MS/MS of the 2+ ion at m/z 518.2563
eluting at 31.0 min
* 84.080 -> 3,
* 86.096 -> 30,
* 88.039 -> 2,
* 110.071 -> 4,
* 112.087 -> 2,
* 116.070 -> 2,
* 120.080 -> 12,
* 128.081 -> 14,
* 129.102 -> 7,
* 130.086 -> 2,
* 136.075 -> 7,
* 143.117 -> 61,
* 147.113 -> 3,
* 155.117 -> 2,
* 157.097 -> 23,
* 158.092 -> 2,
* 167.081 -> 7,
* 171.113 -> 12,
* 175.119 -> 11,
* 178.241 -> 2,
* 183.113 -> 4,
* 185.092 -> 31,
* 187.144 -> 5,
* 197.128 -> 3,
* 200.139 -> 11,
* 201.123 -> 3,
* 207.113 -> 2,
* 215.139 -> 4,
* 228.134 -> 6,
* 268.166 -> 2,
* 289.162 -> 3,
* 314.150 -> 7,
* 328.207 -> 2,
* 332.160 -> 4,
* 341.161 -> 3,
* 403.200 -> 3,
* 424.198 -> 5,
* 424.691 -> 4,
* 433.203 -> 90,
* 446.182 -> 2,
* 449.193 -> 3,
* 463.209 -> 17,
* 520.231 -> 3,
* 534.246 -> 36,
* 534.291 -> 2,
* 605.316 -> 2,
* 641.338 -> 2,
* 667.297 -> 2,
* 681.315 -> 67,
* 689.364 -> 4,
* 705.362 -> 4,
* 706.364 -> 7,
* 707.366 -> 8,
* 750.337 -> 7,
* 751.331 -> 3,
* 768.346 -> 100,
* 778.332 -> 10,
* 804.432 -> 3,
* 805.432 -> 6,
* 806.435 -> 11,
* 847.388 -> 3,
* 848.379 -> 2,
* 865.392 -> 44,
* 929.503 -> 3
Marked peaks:
175.12: y1
289.16: y2
463.21: y3
534.25: y4
681.32: y5
341.16: y5++
768.35: y6
865.39: y7
433.20: y7++
171.11: b2
268.17: b3
158.09: y1-NH3
446.18: y3-NH3
750.34: y6-H2O
847.39: y7-H2O
848.38: y7-NH3
424.20: y7-H2O++
424.69: y7-NH3++
143.12: a2
157.10: int. PS-CO
167.08: int. PS-H2O
185.09: int. PS
314.15: int. PSF-H2O
332.16: int. PSF
403.20: int. PSFA
86.10: Imm-L/I
112.09: Imm-R-NH3
120.08: Imm-F
Proposed peptides: {"GLPSFAC[Propionamide]NR": "uncertain, 45%", "GIPSFAC[Propionamide]NR": "uncertain, 45%"}
Observed mass: 1034.498 Da

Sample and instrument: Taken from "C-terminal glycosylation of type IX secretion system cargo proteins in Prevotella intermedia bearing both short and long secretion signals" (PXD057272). The sample was taken from Prevotella intermedia ATCC 25611 = DSM 20706. Sample details: strain: ATCC 25611; medium: brain-heart infusion and tryptic soy broth with hemin, vitamin K and cysteine; time: 24 h growth. The proteins were cleaved with trypsin. Acquisition was done on Orbitrap Fusion Lumos.